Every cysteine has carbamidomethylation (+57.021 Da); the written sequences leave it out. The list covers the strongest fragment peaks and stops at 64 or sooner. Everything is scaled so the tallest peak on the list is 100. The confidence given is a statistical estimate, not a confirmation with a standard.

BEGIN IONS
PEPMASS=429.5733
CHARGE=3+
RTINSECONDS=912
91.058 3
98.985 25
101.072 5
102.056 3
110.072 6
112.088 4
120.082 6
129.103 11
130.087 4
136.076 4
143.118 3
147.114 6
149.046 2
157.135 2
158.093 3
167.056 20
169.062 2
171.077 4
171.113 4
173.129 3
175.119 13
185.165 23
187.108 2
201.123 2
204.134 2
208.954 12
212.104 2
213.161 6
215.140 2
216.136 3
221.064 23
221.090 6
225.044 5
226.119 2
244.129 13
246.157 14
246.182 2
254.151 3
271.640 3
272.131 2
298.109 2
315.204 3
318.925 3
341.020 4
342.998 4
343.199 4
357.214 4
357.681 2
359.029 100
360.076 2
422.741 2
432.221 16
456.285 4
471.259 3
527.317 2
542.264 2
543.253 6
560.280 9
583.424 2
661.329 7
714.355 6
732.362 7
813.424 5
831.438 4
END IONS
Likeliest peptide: LVSGVVATQGEAR
Conf.: 99%
Share of listed intensity explained: 36%
Bonds covered: 9 of 12
Measured neutral mass: 1285.698 Da
Order taken from the database: L1-V2, S3-G4, G10-E11
Annotation: 101.072 (Imm-Q), 102.056 (Imm-E), 112.088 (Imm-R-NH3), 158.093 (y(1)-NH3), 175.119 (y(1)), 185.165 (a(2)), 213.161 (b(2)), 226.119 (int VSG-H2O), 244.129 (int VSG), 246.157 (y(2)), 271.640 (y(5)-H2O²⁺), 272.131 (y(5)-NH3²⁺), 343.199 (int VSGV), 357.214 (b(4)), 357.681 (y(7)-H2O²⁺), 432.221 (y(4)), 456.285 (b(5)), 542.264 (y(5)-H2O), 543.253 (y(5)-NH3), 560.280 (y(5)), 661.329 (y(6)), 714.355 (y(7)-H2O), 732.362 (y(7)), 813.424 (y(8)-H2O), 831.438 (y(8))

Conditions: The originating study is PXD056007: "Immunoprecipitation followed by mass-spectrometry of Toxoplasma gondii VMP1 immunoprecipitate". The sample is from Toxoplasma gondii RH. enzyme=trypsin. Acquired on Q Exactive HF with HCD.